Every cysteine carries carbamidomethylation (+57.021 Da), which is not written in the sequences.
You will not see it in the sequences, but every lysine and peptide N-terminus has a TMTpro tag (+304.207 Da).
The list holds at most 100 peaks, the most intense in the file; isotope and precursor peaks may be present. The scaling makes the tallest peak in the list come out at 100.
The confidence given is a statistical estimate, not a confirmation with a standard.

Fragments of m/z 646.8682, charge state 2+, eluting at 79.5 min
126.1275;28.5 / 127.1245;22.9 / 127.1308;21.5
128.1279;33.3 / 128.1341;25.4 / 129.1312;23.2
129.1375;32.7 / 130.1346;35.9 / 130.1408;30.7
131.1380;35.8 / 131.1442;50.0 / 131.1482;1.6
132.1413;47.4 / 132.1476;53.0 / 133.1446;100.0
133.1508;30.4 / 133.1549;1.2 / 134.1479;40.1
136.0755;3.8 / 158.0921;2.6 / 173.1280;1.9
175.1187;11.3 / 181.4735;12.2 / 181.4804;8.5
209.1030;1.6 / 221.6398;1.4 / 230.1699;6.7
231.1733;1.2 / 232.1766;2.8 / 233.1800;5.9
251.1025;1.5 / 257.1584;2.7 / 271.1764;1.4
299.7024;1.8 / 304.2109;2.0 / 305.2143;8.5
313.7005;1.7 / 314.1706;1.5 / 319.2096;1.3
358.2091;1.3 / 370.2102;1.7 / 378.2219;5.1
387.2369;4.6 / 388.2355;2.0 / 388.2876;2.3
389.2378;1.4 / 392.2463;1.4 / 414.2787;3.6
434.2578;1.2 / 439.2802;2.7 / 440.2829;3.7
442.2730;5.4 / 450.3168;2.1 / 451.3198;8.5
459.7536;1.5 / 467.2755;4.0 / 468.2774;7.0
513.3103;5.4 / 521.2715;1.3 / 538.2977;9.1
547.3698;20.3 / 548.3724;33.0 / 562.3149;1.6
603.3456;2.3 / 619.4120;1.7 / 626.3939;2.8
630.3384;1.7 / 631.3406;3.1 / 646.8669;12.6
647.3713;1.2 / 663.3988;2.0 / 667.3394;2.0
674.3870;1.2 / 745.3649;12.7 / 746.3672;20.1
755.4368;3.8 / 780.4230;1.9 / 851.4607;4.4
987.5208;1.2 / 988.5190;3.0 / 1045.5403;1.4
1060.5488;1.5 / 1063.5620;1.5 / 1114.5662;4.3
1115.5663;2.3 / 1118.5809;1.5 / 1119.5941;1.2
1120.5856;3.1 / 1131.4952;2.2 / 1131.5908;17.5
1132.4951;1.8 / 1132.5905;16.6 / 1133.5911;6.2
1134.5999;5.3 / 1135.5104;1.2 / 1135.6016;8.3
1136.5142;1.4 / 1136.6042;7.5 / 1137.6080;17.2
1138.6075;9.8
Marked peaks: [(175.1187, "y1"), (538.2977, "y4"), (667.3394, "y5"), (780.4230, "y6"), (851.4607, "y7"), (442.2730, "b1"), (513.3103, "b2"), (626.3939, "b3"), (755.4368, "b4"), (378.2219, "b4++"), (459.7536, "b5++"), (158.0921, "y1-NH3"), (271.1764, "y2-NH3"), (358.2091, "y3-NH3"), (521.2715, "y4-NH3"), (987.5208, "b6-H2O"), (414.2787, "a1"), (646.8669, "precursor++"), (136.0755, "imm(Y)"), (305.2143, "whole tag"), (126.1275, "tag reporter"), (127.1245, "tag reporter"), (127.1308, "tag reporter"), (128.1279, "tag reporter"), (128.1341, "tag reporter"), (129.1312, "tag reporter"), (129.1375, "tag reporter"), (130.1346, "tag reporter"), (130.1408, "tag reporter"), (131.1380, "tag reporter"), (131.1442, "tag reporter"), (131.1482, "tag reporter"), (132.1413, "tag reporter"), (132.1476, "tag reporter"), (133.1446, "tag reporter"), (133.1508, "tag reporter"), (133.1549, "tag reporter"), (134.1479, "tag reporter"), (647.3713, "precursor++ M+1")]
Proposed sequence: HALEYSLR, 99%
Modifications: only the fixed ones
Formula: C52[13C]7H94N14[15N]2O16
Calculated monoisotopic mass: 1291.7209 Da
Mass error: +0.7 ppm
Backbone bonds with an ion: 6 of 7
Source protein: Limbic system-associated membrane protein (Lsamp, Q8BLK3)
Taxon: Mus musculus
Observed mass: 1291.722 Da

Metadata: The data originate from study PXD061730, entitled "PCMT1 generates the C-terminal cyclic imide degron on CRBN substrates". The study covers Homo sapiens and Mus musculus. Recorded for this sample: run type: fraction series; material: hippocampus; tmt channels: wild type and Crbn knockout mice (4 each); fraction: 4. Digestion was done with trypsin. Peptides were fragmented with HCD and the spectra were recorded on Orbitrap Eclipse.